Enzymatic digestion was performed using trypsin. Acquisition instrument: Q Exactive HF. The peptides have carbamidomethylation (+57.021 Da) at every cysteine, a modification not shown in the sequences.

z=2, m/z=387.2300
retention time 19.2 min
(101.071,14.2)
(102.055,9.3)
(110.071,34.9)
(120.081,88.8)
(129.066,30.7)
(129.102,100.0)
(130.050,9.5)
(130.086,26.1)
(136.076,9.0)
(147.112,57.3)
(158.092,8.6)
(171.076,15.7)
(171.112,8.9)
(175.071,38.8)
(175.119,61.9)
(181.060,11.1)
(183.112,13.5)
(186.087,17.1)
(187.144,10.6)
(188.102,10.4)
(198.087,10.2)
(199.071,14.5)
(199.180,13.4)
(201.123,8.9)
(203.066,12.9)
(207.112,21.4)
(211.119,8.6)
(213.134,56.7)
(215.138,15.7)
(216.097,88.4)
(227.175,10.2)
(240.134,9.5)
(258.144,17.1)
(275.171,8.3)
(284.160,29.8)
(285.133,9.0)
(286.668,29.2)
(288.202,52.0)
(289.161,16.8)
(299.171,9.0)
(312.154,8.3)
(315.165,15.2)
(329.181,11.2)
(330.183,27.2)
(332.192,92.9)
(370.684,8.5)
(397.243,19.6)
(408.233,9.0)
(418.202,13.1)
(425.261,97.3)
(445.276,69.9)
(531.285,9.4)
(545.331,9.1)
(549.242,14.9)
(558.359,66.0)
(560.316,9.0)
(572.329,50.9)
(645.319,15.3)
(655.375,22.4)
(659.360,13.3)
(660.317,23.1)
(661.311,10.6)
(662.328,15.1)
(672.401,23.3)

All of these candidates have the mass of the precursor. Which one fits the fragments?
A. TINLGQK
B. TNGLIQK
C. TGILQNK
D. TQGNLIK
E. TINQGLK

A, TINLGQK. b and y ions matched: 7 for A, 5 for B, 2 for C, 2 for D and 5 for E.

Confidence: 0.95
Peak identities:
147.11 → y1
275.17 → y2
332.19 → y3
445.28 → y4
672.40 → y6
215.14 → b2
329.18 → b3
129.10 → y1-18
130.09 → y1-17
258.14 → y2-17
315.17 → y3-17
655.38 → y6-17
312.15 → b3-17
187.14 → a2
299.17 → int LGQ
101.07 → imm Q